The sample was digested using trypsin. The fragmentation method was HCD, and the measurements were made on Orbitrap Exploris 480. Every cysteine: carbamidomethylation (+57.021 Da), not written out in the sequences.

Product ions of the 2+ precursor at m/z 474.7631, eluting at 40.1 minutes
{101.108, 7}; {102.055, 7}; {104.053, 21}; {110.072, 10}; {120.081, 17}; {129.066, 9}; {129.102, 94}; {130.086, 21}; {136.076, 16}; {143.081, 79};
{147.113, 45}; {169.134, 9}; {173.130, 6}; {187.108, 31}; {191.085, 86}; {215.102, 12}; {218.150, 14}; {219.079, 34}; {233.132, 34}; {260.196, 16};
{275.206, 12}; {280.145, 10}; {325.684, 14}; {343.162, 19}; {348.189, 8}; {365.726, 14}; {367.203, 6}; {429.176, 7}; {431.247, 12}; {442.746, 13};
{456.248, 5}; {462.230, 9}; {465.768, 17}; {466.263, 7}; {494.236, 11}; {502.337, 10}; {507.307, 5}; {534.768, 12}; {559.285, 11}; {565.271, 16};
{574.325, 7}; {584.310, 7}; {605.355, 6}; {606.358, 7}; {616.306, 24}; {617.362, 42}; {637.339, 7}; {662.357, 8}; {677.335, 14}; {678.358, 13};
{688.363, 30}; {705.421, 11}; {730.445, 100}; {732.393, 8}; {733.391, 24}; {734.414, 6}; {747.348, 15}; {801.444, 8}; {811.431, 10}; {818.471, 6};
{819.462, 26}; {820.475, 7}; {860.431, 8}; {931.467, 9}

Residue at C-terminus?
Lysine [K].

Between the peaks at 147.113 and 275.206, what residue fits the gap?
Spacing 128.093 -> lysine (K), residue mass 128.095.

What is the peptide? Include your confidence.
SMIDNIKK
ID confidence: very strong, 99%

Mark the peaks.
101.108 immonium K, 104.053 immonium M, 129.102 y1-H2O, 130.086 y1-NH3, 147.113 y1, 191.085 a2, 219.079 b2, 275.206 y2, 343.162 IDN internal, 365.726 y6^2, 429.176 b4-H2O, 431.247 y7^2, 456.248 IDNI internal, 502.337 y4, 617.362 y5, 730.445 y6